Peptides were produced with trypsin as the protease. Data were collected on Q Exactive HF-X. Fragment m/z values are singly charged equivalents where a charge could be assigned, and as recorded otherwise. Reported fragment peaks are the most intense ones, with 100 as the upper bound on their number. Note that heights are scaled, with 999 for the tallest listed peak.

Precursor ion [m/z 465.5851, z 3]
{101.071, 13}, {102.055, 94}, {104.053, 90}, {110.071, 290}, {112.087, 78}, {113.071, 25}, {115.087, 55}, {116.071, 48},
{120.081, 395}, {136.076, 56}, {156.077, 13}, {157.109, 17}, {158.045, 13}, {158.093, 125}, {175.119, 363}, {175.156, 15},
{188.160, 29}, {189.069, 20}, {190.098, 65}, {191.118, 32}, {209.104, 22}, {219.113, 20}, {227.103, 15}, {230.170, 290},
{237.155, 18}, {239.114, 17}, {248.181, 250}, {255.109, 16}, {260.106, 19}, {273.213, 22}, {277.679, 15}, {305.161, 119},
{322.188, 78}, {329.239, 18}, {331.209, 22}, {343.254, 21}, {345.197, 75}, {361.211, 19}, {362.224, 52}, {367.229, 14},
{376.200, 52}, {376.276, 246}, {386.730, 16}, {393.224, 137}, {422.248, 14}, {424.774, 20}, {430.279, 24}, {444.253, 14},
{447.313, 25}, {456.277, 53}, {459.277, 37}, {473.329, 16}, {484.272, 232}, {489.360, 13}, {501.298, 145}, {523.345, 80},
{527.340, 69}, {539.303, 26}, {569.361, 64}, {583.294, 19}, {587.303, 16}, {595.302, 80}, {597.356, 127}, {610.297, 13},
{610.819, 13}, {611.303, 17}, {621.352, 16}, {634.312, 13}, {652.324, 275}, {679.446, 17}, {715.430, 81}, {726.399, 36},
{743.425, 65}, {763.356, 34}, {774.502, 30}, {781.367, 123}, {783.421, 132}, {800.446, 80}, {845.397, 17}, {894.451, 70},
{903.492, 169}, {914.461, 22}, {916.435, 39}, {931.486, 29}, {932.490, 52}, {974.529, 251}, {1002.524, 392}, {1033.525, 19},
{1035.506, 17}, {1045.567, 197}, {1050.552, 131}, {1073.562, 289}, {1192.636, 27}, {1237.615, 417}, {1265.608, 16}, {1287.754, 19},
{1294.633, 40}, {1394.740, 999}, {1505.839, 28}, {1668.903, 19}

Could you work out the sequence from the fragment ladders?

The precursor is at m/z 465.5851, its charge is 3+, and its neutral mass is 1393.733 Da.

The y ions, taken from the C-terminus, build up from water plus a proton (19.018):
y1 175.119: +156.101 = R
y2 322.188: +147.069 = F
y3 393.224: +71.036 = A
y5 595.302: +202.078 = a mass that would fit A + M, or D + S, or T + T
y6 652.324: +57.022 = G
y7 781.367: +129.043 = E
y8 894.451: +113.084 = L/I
y9 1050.552: +156.101 = R
Mass difference, last y ion to MH+: 344.19 = D with the terminal +229.16

b series, reading in from the N-terminus, initial value a proton (1.007):
b1 345.197: +344.190 = D with the terminal +229.16
b2 501.298: +156.101 = R
b4 743.425: +242.127 = a mass that would fit E + L/I
b5 800.446: +57.021 = G
b6 931.486: +131.040 = M
b7 1002.524: +71.038 = A
b8 1073.562: +71.038 = A
The gap from the last b ion to the whole peptide (MH+, less water) is 303.17, which corresponds to a mass that would fit F + R

The peptide assignment is [TMT6plex]-DRLEGMAAFR, for which the calculated mass is 1393.734 Da. Caveat: nothing in these steps tells L from I.

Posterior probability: 0.99
Explained peaks:
m/z 102.06: E immonium
m/z 104.05: M immonium
m/z 112.09: R-NH3 immonium
m/z 120.08: F immonium
m/z 157.11: y1-H2O
m/z 158.09: y1-NH3
m/z 175.12: y1
m/z 189.07: GM internal
m/z 191.12: AF-CO internal
m/z 219.11: AF internal
m/z 230.17: intact tag
m/z 260.11: GMA internal
m/z 305.16: y2-NH3
m/z 322.19: y2
m/z 345.20: b1
m/z 376.20: y3-NH3
m/z 393.22: y3
m/z 484.27: b2-NH3
m/z 501.30: b2
m/z 595.30: y5
m/z 597.36: b3-NH3
m/z 610.82: b9++
m/z 652.32: y6
m/z 715.43: a4
m/z 726.40: b4-NH3
m/z 743.43: b4
m/z 763.36: y7-H2O
m/z 781.37: y7
m/z 783.42: b5-NH3
m/z 800.45: b5
m/z 894.45: y8
m/z 903.49: a6
m/z 914.46: b6-NH3
m/z 931.49: b6
m/z 974.53: a7
m/z 1002.52: b7
m/z 1033.53: y9-NH3
m/z 1045.57: a8
m/z 1050.55: y9
m/z 1073.56: b8
m/z 1394.74: p